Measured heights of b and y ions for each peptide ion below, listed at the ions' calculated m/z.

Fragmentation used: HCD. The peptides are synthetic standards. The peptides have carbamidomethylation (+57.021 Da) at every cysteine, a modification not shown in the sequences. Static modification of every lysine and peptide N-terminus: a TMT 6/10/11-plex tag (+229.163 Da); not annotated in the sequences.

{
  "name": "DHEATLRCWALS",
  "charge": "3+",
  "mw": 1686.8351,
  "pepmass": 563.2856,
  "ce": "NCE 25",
  "peaks": [[106.050,8,"y1"],[219.134,11,"y2"],[306.153,6,"b3++"],[341.672,6,"b4++"],[345.197,1,"b1"],[392.195,2,"b5++"],[482.256,3,"b2"],[526.788,2,"b7++"],[606.803,4,"b8++"],[699.843,17,"b9++"],[735.362,100,"b10++"],[791.904,25,"b11++"],[1006.514,2,"y8"]]
}

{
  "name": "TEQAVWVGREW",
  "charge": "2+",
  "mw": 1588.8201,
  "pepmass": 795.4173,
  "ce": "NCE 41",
  "peaks": [[205.097,16,"y1"],[331.218,27,"b1"],[460.260,62,"b2"],[490.241,5,"y3"],[547.262,11,"y4"],[588.319,60,"b3"],[628.851,8,"b9++"],[646.331,18,"y5"],[659.356,100,"b4"],[758.425,86,"b5"],[832.410,12,"y6"],[931.478,7,"y7"],[944.504,30,"b6"],[1002.516,14,"y8"],[1043.572,6,"b7"],[1100.594,7,"b8"],[1130.574,18,"y9"],[1259.617,10,"y10"]]
}

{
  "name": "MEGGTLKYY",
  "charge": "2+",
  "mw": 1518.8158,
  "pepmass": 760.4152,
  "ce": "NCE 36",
  "peaks": [[361.211,62,"b1"],[490.253,82,"b2"],[547.275,26,"b3"],[588.347,100,"b7++"],[604.296,34,"b4"],[669.878,45,"b8++"],[702.402,67,"y3"],[705.344,95,"b5"],[815.486,48,"y4"],[818.428,80,"b6"],[916.534,17,"y5"],[973.556,17,"y6"],[1030.577,72,"y7"],[1159.620,54,"y8"]]
}